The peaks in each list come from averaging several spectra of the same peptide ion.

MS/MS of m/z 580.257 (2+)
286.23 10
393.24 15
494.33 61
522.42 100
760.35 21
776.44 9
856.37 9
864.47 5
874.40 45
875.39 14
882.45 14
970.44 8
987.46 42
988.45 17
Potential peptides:
#1 TALNTS(ph)VDMK (60%)
#2 TALNT(ph)SVDMK (35%)
The site of the modification is ambiguous.
Marked peaks, assuming the first: 286.23 [b3+], 393.24 [y3+], 494.33 [y8++], 760.35 [y6+], 776.44 [y7-H3PO4+], 856.37 [y7-H2O+], 864.47 [b8-H2O+], 874.40 [y7+], 875.39 [y7+ M+1], 882.45 [b8+], 970.44 [y8-NH3+], 987.46 [y8+], 988.45 [y8+ M+1]

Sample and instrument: Species sampled: Plasmodium falciparum. For these spectra the fragmentation method was CID. Fragments were measured at unit resolution, so match them within 0.5 m/z.